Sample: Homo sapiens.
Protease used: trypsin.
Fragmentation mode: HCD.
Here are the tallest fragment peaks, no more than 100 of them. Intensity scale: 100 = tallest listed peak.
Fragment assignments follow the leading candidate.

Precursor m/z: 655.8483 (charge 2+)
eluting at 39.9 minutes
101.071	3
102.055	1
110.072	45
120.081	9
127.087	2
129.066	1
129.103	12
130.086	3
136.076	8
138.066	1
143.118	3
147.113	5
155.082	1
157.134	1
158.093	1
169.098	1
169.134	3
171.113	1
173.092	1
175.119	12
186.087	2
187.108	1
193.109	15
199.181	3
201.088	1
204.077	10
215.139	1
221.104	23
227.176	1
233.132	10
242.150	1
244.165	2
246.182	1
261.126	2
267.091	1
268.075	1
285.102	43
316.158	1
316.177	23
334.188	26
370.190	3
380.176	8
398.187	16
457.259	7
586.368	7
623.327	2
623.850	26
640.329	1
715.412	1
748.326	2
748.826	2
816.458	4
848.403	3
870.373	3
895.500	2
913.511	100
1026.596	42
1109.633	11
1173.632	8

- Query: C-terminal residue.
  Arginine, i.e. R.

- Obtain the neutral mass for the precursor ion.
  Neutral mass = 2 × (m/z − 1.00728) = 1309.682 Da.

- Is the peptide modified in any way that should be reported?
  Yes, the peptide bears oxidation on M2.

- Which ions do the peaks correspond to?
  * 101.07 = immonium Q
* 102.06 = immonium E
* 110.07 = immonium H
* 158.09 = y1-NH3
* 173.09 = internal EA-CO
* 175.12 = y1
* 201.09 = internal EA
* 221.10 = b2-CH4SO
* 233.13 = internal M[Oxidation]I-CO
* 242.15 = internal LQ
* 261.13 = internal M[Oxidation]I
* 267.09 = b2-H2O
* 285.10 = b2
* 334.19 = b3-CH4SO
* 370.19 = a3
* 380.18 = b3-H2O
* 398.19 = b3
* 457.26 = y8^2
* 586.37 = y5
* 623.85 = p-CH4SO^2
* 640.33 = internal PTEALQ
* 715.41 = y6
* 816.46 = y7
* 895.50 = y8-H2O
* 913.51 = y8
* 1026.60 = y9
* 1109.63 = y10-CH4SO
* 1173.63 = y10

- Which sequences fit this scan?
  HM[Oxidation]IPTEALQVR [firm, 99%]

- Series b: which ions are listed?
  b2 and b3.

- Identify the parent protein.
  Rho guanine nucleotide exchange factor TIAM1 (TIAM1, Q13009), residues 1333 to 1343.